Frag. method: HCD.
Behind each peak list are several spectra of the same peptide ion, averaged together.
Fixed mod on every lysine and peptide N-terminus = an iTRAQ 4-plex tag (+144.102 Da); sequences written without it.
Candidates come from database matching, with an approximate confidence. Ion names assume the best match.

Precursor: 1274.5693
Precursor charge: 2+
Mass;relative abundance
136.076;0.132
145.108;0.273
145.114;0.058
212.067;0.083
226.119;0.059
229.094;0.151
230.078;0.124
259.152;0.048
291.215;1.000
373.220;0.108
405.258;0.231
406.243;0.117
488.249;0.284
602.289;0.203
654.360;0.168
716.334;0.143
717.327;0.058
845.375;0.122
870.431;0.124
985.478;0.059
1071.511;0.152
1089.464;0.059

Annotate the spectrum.
291.215 y1; 406.243 y2; 654.360 y4; 870.431 y6; 1071.511 y8; 373.220 b2; 488.249 b3; 602.289 b4; 716.334 b5; 845.375 b6; 229.094 int. NN; 230.078 int. DN; 145.108 cleaved tag; 717.327 b5 isotope

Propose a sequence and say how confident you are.
LDDNNEENNFQSNSETFDK
Estimated confidence: almost certain

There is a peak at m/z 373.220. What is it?
m/z: 373.220 | Ion: b2 | Description: the first 2 residues (LD), charge 1+

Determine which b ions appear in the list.
b2, b3, b4, b5 and b6.